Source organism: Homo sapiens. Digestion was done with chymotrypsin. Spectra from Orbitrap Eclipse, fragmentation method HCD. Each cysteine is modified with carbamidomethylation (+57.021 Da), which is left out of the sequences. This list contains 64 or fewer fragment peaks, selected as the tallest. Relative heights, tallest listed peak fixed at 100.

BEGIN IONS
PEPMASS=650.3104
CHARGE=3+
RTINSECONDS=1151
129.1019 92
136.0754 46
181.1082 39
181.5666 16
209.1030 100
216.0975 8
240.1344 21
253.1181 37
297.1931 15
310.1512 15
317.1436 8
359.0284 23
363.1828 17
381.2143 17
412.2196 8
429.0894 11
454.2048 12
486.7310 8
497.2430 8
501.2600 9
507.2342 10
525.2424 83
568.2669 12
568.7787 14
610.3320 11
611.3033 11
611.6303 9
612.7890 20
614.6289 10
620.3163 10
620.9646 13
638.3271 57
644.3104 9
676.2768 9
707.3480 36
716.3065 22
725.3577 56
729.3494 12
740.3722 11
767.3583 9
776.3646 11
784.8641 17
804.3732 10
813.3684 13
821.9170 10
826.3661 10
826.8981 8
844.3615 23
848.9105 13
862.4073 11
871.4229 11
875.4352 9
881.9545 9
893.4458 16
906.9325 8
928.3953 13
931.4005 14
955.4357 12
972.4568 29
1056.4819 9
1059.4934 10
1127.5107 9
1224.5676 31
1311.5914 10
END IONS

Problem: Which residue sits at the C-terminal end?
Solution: Alanine (A).

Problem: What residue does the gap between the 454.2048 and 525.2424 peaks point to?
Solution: The gap comes to 71.0376. The residue that fits is alanine (A), residue mass 71.0371.

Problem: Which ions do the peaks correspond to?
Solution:
* 253.1181 = y2 +YA
* 381.2143 = y3 +K
* 928.3953 = y8
* 1056.4819 = y9 +K
* 1127.5107 = y10 +A
* 1224.5676 = y11 +P
* 612.7890 = y11^2+
* 1311.5914 = y12 +S
* 209.1030 = b2 +HA
* 310.1512 = b3 +T
* 454.2048 = b5 +SG
* 525.2424 = b6 +A
* 638.3271 = b7 +L
* 725.3577 = b8 +S
* 363.1828 = b8^2+
* 893.4458 = b10 +PA
* 784.8641 = b16^2+
* 848.9105 = b17^2+ +K
* 862.4073 = y17-NH3^2+
* 507.2342 = b6-H2O
* 620.3163 = b7-H2O
* 707.3480 = b8-H2O
* 875.4352 = b10-H2O
* 181.1082 = a2
* 610.3320 = a7
* 644.3104 = prec-H2O^3+
* 216.0975 = int SQ
* 297.1931 = int PAK
* 317.1436 = int ATSG
* 412.2196 = int PAKD
* 136.0754 = imm. Y

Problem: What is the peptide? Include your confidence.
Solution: HATSGALSPAKDCGSQKYA (prob. 0.99)

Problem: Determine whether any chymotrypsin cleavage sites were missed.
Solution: Yes; the enzyme missed 2, after L7 and Y18.